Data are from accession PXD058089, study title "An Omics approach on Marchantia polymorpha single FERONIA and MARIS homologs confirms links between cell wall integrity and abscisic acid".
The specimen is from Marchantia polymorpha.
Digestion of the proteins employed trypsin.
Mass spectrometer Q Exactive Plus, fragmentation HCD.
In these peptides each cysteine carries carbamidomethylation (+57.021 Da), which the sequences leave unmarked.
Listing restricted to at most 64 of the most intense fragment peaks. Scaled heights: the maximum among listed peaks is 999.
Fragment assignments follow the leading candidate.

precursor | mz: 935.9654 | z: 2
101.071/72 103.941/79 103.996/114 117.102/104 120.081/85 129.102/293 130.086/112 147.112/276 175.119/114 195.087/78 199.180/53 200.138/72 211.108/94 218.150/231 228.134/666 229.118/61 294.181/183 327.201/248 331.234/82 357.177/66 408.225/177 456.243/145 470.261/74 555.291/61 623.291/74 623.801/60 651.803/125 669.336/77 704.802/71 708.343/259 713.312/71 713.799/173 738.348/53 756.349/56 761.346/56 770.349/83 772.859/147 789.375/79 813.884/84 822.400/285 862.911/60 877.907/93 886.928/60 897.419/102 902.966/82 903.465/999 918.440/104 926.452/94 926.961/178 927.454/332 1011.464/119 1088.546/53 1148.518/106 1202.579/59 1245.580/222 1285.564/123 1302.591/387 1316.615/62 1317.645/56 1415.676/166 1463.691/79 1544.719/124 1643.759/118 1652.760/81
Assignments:
- 101.071: imm Q
- 120.081: imm F
- 129.102: y1-H2O
- 130.086: y1-NH3
- 147.112: y1
- 200.138: a2
- 211.108: b2-NH3
- 228.134: b2
- 229.118: internal VE
- 294.181: y2
- 327.201: b3
- 357.177: internal QVE
- 408.225: y3
- 456.243: b4
- 470.261: internal QVEL
- 555.291: y4
- 623.291: y10²⁺
- 651.803: y11²⁺
- 669.336: y5
- 708.343: y12²⁺
- 772.859: y13²⁺
- 789.375: b14²⁺
- 813.884: y14-NH3²⁺
- 822.400: y14²⁺
- 862.911: b15²⁺
- 877.907: y15-NH3²⁺
- 897.419: y7
- 926.961: parent-H2O²⁺
- 927.454: parent-NH3²⁺
- 1011.464: y8
- 1088.546: b10
- 1148.518: y9
- 1202.579: b11
- 1245.580: y10
- 1285.564: y11-NH3
- 1302.591: y11
- 1316.615: b12
- 1415.676: y12
- 1463.691: b13
- 1544.719: y13
Top hit: VQVELGPHNNNNFNFK
Estimated probability: 99%
PTMs: none
Calculated mass: 1869.9122 Da
Share of listed intensity explained: 66%
Bond coverage: 14 of 15
Order not shown by the fragments: V1-Q2